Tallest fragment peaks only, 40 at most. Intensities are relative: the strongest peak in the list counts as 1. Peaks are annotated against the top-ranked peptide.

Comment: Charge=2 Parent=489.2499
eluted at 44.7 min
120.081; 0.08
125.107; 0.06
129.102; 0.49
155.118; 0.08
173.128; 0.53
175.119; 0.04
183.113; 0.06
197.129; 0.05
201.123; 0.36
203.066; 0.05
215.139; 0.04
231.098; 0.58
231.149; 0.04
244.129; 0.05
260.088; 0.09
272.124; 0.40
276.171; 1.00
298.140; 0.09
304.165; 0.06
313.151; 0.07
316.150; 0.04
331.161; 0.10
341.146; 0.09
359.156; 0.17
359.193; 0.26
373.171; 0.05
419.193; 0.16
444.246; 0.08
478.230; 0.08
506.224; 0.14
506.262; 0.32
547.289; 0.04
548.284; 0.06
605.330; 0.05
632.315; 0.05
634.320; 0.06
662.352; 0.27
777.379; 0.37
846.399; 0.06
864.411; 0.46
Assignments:
120.081 Imm-F
173.128 a2
183.113 b2-H2O
201.123 b2
203.066 int(SD)
231.098 y2
260.088 int(SDG)
272.124 int(DGV)
276.171 int(FK)
298.140 b3-H2O
304.165 int(GVF)
316.150 b3
359.156 int(SDGV)
359.193 y3
373.171 b4
419.193 int(DGVF)
506.262 y4
605.330 y5
662.352 y6
777.379 y7
846.399 y8-H2O
864.411 y8
Best candidate: LSDGVFKPD
Match probability: 99%
Next best: n/a
PTMs: none; Monoisotopic mass: 976.4866 Da; Explained intensity: 77%; Bonds covered: 7 of 8; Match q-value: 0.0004; Measured neutral mass: 976.485 Da; Stretches of unproven order: P8-D9

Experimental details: Sample species: Homo sapiens. The sample: material: intervertebral disc; extract: 4M guanidine hydrochloride extract, tryptic peptides; fraction: high pH reversed-phase fraction 2. Protein cleavage by trypsin. These are HCD spectra acquired on Orbitrap Fusion Lumos.